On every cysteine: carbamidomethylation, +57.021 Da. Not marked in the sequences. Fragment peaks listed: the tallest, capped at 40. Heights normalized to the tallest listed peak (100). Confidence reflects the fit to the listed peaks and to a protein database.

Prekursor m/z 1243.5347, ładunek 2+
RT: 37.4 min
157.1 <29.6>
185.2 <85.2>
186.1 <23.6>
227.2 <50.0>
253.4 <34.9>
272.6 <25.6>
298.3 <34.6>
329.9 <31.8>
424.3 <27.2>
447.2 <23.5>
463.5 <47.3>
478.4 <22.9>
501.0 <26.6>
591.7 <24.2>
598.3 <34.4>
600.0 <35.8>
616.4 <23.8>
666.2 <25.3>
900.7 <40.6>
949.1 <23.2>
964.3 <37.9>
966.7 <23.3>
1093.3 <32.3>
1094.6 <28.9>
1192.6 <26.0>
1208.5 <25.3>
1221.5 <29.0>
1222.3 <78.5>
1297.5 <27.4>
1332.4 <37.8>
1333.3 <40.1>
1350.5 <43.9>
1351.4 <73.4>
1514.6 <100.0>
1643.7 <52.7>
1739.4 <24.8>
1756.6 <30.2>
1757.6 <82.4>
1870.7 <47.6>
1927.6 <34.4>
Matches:
1. ALLSSSGLNEYEEEN[Deamidated]EEEDAEK: 85%
2. anything else: 15%
Modified residues: deamidation on N15
Formula: C102H156N24O48
Calculated mass: 2485.0504 Da
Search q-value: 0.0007
Protein: Sodium-dependent glucose transporter 1 (MFSD4B, Q5TF39)
Protein positions: 427-448
Species: Homo sapiens
Peaks accounted for:
  157.1 a2+
  185.2 b2+
  298.3 b3+
  598.3 b7-H2O+
  616.4 b7+
  964.3 y8+
  1093.3 y9+
  1208.5 y21++
  1222.3 y10+
  1351.4 y11+
  1514.6 y12+
  1643.7 y13+
  1757.6 y14+
  1870.7 y15+
  1927.6 y16+

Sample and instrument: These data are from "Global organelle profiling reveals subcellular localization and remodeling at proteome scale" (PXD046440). The study covers Homo sapiens and Human coronavirus OC43. Digestion: trypsin. Spectra from Orbitrap Fusion Lumos, fragmentation method HCD. Fragment m/z values are accurate only to about 0.5.